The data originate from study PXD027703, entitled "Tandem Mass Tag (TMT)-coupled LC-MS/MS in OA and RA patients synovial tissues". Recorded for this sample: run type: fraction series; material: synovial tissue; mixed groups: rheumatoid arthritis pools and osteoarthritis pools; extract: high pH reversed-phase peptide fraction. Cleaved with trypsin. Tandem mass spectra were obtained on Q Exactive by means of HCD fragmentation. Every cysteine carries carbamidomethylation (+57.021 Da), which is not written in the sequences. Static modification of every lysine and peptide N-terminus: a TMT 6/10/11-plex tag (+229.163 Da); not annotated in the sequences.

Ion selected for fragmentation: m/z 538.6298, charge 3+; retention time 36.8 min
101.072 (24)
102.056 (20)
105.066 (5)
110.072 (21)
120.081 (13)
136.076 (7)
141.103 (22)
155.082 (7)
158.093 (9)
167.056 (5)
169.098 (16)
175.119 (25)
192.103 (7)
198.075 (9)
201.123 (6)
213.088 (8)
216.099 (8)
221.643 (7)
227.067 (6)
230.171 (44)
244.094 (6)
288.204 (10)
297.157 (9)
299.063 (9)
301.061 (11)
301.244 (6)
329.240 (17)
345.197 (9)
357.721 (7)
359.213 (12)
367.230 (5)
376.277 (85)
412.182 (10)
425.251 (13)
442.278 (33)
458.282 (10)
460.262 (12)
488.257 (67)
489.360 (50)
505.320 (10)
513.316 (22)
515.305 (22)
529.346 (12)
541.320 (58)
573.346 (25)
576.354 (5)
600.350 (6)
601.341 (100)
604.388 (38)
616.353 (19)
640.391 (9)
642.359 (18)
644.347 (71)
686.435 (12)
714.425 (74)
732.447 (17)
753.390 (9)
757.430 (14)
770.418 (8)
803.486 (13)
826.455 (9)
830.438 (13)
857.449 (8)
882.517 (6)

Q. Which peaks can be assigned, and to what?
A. 644.347 b4, 230.171 tag ion, 442.278 y4, 175.119 y1, 101.072 imm(Q), 513.316 y5, 515.305 b3, 102.056 imm(E), 616.353 a4, 642.359 y6, 757.430 b5, 425.251 y4-NH3, 458.282 b2, 288.204 y2, 345.197 b1, 753.390 y7-NH3, 826.455 b6-H2O, 158.093 y1-NH3, 770.418 y7, 857.449 y8, 221.643 y4²⁺

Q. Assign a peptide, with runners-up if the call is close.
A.
* DLGELSQEAPGLR (very high, 99%)
Probable co-eluting peptide: EELLPAQDIK (3+, m/z 538.66): 376.277 y1, 488.257 b2, 489.360 y2, 601.341 b3, 604.388 y3, 714.425 b4, 732.447 y4, 803.486 y5, 882.517 b6